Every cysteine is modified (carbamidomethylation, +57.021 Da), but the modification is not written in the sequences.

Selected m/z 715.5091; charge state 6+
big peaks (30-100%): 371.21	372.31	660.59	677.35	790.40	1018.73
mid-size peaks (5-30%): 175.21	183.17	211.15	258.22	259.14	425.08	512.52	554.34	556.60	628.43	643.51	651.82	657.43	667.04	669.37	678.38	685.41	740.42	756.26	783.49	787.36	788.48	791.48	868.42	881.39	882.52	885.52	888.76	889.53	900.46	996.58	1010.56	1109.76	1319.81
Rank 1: no reliable match

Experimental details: The sample comes from Homo sapiens. Recorded for this sample: material: formalin-fixed paraffin-embedded brain tissue; clinical group: glioblastoma multiforme. The measurements were made on Orbitrap Fusion Lumos. Expect fragment mass errors of up to 0.5 m/z.